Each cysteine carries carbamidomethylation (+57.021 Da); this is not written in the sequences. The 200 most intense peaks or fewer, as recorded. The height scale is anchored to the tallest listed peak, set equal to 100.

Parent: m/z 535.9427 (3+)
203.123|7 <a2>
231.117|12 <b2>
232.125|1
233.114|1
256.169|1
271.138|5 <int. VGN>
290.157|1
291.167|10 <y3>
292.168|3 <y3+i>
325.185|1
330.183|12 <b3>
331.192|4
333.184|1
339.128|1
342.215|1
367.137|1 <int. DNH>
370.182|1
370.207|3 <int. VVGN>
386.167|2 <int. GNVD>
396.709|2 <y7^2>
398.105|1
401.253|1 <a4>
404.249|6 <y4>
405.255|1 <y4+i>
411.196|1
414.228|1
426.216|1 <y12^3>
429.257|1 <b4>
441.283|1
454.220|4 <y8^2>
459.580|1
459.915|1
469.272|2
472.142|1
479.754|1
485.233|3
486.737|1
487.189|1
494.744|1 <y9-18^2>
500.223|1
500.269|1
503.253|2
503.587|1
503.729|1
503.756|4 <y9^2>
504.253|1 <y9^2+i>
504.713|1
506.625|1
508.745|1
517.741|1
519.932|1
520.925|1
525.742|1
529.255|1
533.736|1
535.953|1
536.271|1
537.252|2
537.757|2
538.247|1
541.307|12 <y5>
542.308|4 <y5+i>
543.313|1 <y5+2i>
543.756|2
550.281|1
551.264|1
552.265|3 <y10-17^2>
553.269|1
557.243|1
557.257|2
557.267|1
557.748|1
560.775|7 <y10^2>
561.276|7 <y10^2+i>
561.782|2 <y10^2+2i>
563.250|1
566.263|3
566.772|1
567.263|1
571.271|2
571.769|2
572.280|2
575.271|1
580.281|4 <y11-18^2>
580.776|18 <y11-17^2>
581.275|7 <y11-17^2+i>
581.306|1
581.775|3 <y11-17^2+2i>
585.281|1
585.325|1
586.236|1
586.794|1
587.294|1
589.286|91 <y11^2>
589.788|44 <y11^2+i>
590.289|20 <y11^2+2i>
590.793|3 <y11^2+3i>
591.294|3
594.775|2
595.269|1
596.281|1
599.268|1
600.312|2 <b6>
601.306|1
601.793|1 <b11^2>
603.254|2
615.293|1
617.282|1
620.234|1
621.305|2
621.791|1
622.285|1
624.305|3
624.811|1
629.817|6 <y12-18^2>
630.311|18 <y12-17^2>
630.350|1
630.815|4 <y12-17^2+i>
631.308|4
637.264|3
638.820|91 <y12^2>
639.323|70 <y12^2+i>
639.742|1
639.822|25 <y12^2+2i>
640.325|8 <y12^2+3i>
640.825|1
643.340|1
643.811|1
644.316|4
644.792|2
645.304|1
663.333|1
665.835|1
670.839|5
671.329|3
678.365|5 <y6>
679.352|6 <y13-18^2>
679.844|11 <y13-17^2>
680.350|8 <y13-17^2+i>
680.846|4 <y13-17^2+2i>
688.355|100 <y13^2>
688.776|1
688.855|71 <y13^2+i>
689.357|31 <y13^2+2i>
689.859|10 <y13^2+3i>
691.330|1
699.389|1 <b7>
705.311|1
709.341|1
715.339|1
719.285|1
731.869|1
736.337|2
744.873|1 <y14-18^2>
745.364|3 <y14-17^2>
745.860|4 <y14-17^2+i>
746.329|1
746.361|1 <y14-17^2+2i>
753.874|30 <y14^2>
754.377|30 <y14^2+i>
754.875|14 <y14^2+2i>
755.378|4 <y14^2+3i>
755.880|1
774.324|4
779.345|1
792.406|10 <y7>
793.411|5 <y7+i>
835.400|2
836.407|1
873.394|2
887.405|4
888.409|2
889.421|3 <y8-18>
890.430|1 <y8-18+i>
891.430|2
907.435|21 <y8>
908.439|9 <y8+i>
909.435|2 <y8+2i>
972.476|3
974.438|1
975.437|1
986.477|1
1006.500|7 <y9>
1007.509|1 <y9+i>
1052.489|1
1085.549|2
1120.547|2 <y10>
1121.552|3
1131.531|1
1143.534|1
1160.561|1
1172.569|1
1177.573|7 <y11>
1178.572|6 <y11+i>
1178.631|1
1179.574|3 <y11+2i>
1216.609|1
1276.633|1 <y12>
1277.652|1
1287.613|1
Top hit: VMVVGNVDNHHLSGK, probability 99%
Modifications: none; Formula: C68H112N22O21S; Calculated monoisotopic mass: 1604.8093 Da; Precursor error: -1.9 ppm; Explained intensity: 84%; Bonds covered: 12 of 14; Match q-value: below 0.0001; Precursor neutral mass: 1604.806 Da

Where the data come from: Taxonomy: Flavobacterium sp. F52. Sample conditions: material: whole cells; medium: minimal A medium with glucose. The peptides come from proteins digested with trypsin. The data come from Orbitrap Fusion.